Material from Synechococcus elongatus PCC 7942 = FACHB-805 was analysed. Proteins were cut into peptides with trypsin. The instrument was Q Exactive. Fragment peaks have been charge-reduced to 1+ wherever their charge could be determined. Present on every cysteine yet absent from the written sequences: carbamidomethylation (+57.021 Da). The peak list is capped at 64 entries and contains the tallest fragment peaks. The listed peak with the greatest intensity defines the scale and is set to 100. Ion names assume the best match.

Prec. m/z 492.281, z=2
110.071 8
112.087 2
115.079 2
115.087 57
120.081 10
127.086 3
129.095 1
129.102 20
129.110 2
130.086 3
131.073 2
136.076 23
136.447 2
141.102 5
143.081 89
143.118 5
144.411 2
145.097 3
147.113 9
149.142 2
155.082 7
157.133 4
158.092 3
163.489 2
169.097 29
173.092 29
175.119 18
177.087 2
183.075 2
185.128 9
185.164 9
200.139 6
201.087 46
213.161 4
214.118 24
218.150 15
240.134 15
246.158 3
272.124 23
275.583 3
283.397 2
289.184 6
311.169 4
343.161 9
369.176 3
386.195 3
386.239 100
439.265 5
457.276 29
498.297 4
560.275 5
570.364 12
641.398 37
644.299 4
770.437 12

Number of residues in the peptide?
A total of 11 residues.

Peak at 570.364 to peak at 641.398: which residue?
gap=71.034; residue=alanine (A); residue mass=71.037

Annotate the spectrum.
y1 147.11, y2 218.15, y3 289.18, y4 386.24, y5 457.28, y6 570.36, y7 641.40, y8 770.44, b2 143.08, b3 214.12, b4 343.16, y1-18 129.10, y1-17 130.09, y2-18 200.14, a2 115.09, int AP-28 141.10, int AL-28 157.13, int AP 169.10, int AE-28 173.09, int AE-18 183.08, int AL 185.13, int AE 201.09, int APA 240.13, int AAE 272.12, int APAA 311.17

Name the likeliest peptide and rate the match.
  AAAEALAPAAK (secure)

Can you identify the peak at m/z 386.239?
You are looking at y4 at m/z 386.239, which corresponds to the last 4 residues (PAAK), charge 1+.